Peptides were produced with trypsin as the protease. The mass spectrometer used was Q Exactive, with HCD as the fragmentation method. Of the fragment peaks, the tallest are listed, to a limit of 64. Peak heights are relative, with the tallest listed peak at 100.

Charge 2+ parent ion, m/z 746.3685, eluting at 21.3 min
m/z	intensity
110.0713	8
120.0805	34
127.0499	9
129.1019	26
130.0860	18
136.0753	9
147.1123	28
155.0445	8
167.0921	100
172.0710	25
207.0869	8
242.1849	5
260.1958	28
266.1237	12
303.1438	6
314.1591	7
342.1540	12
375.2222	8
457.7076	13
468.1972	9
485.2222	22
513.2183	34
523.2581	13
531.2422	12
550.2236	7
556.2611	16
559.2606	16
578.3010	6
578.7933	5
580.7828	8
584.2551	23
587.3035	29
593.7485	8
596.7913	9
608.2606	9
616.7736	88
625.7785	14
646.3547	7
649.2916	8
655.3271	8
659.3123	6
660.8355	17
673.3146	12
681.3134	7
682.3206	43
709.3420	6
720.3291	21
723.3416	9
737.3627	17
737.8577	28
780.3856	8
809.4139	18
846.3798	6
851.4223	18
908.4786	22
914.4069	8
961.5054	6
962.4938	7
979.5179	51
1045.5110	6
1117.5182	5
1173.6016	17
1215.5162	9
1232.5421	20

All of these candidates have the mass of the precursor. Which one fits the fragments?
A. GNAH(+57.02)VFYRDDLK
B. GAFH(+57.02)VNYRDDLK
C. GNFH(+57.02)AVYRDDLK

The answer is C.

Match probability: 0.90
Fragment annotation: immonium H 110.07, immonium F 120.08, y1-H2O+ 129.10, y1-NH3+ 130.09, immonium Y 136.08, y1+ 147.11, b2-NH3+ 155.04, b2+ 172.07, y2-H2O+ 242.18, y2+ 260.20, internal H(+57.02)A 266.12, internal FH(+57.02)-CO 314.16, internal FH(+57.02) 342.15, y3+ 375.22, a4+ 485.22, b4+ 513.22, internal YRDD 550.22, a5+ 556.26, b9++ 559.26, y9-H2O++ 578.30, y9-NH3++ 578.79, b5+ 584.26, y9++ 587.30, b10-NH3++ 608.26, b10++ 616.77, y5+ 646.35, y10++ 660.84, b11++ 673.31, y11-NH3++ 709.34, prec-H2O++ 737.36, prec-NH3++ 737.86, y6+ 809.41, b7+ 846.38, y7+ 908.48, y8-H2O+ 961.51, y8-NH3+ 962.49, y8+ 979.52, b9+ 1117.52, y9+ 1173.60, b10-NH3+ 1215.52, b10+ 1232.54